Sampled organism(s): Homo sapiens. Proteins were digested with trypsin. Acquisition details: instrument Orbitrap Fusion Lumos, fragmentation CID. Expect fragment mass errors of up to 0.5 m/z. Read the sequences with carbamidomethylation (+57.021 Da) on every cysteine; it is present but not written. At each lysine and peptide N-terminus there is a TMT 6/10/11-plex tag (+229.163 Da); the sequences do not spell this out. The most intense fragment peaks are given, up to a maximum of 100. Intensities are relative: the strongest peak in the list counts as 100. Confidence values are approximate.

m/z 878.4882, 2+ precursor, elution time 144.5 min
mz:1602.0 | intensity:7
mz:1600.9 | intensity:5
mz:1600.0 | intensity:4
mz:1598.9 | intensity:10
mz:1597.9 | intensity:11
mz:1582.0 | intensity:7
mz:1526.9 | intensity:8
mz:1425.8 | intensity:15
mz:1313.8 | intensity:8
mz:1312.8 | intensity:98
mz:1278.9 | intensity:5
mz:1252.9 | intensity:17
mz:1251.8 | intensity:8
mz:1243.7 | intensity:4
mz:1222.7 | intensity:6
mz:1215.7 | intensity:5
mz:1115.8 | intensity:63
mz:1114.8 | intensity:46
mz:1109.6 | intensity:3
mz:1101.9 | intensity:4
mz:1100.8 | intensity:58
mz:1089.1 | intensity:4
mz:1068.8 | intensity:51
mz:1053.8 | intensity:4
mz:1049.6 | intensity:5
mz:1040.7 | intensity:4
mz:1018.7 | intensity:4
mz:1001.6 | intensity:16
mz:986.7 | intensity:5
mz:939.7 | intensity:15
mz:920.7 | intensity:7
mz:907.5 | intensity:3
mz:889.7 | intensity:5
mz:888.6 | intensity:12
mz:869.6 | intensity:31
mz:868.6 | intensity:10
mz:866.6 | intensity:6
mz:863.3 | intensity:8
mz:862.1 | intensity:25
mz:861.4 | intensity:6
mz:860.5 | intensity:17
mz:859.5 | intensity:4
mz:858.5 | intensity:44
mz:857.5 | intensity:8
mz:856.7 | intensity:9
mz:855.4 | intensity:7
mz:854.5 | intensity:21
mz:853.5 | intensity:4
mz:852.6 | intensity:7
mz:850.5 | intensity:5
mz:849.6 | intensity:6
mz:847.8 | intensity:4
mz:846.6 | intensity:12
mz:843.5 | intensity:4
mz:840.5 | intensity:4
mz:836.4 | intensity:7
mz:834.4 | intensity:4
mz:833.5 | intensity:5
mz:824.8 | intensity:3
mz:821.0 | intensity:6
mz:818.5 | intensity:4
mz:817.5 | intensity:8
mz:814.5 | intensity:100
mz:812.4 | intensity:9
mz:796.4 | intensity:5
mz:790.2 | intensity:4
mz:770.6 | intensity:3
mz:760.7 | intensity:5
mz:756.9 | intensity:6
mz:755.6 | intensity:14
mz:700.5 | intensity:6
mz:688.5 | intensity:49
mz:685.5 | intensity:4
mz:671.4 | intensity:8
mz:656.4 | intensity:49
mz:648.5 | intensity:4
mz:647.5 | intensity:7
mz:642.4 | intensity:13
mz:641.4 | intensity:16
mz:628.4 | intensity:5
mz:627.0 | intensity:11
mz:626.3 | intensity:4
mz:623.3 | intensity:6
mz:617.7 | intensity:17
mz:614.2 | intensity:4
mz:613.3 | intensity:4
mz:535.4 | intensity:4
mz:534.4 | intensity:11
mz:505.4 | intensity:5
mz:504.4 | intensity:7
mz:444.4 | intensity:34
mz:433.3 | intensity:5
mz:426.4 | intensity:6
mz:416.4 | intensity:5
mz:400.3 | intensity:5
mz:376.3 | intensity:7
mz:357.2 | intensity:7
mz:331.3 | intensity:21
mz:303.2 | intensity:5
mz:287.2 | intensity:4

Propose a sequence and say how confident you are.
TLPDVLAEPLSSER
Probability correct: 99%

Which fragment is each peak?
- y(2)-NH3+, 287.2
- b(1)+, 331.3
- a(2)+, 416.4
- b(2)-H2O+, 426.4
- b(2)+, 444.4
- a(4)+, 628.4
- b(4)+, 656.4
- y(6)-NH3+, 671.4
- y(6)+, 688.5
- b(5)+, 755.6
- y(7)+, 817.5
- y(7)+ isotope, 818.5
- b(6)+, 868.6
- parent-H2O++, 869.6
- y(8)+, 888.6
- y(8)+ isotope, 889.7
- b(7)+, 939.7
- y(9)+, 1001.6
- a(8)+, 1040.7
- b(8)+, 1068.8
- y(10)+, 1100.8
- y(10)+ isotope, 1101.9
- y(11)+, 1215.7
- b(10)+, 1278.9
- y(12)+, 1312.8
- y(12)+ isotope, 1313.8
- y(13)+, 1425.8
- b(13)+, 1582.0

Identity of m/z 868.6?
The peak at m/z 868.6 belongs to b(6)+, i.e. the first 6 residues (TLPDVL), charge 1+.

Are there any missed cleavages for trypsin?
No missed sites.

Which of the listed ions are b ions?
b1, b2, b4, b5, b6, b7, b8, b10 and b13.